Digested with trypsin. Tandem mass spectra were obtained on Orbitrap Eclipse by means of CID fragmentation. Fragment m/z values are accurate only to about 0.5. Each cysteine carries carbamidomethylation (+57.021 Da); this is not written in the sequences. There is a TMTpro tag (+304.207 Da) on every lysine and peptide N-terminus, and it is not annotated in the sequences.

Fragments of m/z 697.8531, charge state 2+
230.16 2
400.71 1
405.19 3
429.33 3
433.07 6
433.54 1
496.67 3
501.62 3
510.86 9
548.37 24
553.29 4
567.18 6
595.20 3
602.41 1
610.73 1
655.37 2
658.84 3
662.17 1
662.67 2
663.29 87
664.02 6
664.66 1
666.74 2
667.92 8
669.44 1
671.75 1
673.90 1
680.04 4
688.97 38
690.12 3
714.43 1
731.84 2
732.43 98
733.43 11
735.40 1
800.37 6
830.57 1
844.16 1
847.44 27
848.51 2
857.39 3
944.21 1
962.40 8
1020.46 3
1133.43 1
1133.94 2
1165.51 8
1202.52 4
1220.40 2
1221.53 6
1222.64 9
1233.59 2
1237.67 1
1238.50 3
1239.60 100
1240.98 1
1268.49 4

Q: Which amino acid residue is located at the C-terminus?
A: Residue: arginine (R).

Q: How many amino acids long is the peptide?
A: Peptide length = 9 residues.

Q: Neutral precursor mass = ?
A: Mass (neutral) 1393.692 Da, computed as (m/z − 1.00728) × 2.

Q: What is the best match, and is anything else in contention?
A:
1) QDDHGYISR, probability 99%

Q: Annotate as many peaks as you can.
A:
  732.43 y6
  663.29 b3
  688.97 prec-H2O++
  847.44 y7
  548.37 b2
  733.43 y6 iso1
  510.86 b6++
  962.40 y8
  800.37 b4
  433.07 b1
  1202.52 b8-H2O
  595.20 y5
  857.39 b5
  405.19 a1
  1020.46 b6
  429.33 b5++
  848.51 y7 iso1

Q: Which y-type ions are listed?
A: y5, y6, y7 and y8.

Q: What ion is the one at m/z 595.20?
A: The peak at m/z 595.20 is the ion y5, which here means the last 5 residues (GYISR), charge 1+.

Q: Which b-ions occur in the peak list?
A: b1, b2, b3, b4, b5 and b6.